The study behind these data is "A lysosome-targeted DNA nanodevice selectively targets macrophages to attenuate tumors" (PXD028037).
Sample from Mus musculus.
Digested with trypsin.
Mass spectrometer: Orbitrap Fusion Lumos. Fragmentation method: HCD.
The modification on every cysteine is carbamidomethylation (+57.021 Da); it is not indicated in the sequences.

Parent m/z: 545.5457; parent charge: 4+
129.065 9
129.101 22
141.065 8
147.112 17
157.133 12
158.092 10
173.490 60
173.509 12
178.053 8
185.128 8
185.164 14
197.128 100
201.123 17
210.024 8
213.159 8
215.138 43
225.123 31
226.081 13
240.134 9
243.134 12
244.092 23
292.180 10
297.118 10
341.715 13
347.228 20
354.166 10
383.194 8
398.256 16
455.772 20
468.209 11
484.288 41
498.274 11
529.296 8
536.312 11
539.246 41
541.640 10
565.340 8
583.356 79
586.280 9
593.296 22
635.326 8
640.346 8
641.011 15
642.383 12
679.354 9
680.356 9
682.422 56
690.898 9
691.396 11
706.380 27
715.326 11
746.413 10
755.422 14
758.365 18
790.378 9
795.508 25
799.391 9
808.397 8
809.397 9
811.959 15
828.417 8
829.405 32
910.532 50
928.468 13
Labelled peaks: y1+ +K = 147.112; y3+ +SL = 347.228; y4+ +H = 484.288; y5+ +V = 583.356; y5++ = 292.180; y6+ +V = 682.422; y6++ = 341.715; y7+ +L = 795.508; y7++ = 398.256; y8+ +D = 910.532; y8++ = 455.772; y12++ = 690.898; y13++ +E = 755.422; y14++ +L = 811.959; y14+++ = 541.640; b2+ +EL = 243.134; b7+ = 799.391; b11++ = 635.326; y1-H2O+ = 129.101; y5-H2O+ = 565.340; y13-H2O++ = 746.413; b2-H2O+ = 225.123; b3-H2O+ = 354.166; b4-H2O+ = 468.209; b5-H2O+ = 539.246; a2+ = 215.138; internal AL-CO = 157.133; internal AL = 185.128; internal LV-CO = 185.164; internal SL = 201.123; internal LV = 213.159; internal EN-H2O = 226.081; internal EN = 244.092; y12++ iso1 = 691.396
Possible peptides:
  ELENALEKNEVDLVVHSLK [very high, 99%]
Modified residues: none
Formula: C95H159N25O33
Precursor error: +0.2 ppm
Intensity explained: 59%
Bonds covered: 11 of 18
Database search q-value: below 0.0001
Protein match: Porphobilinogen deaminase (Hmbs, P22907)
Location: 80-98
Precursor neutral mass: 2178.154 Da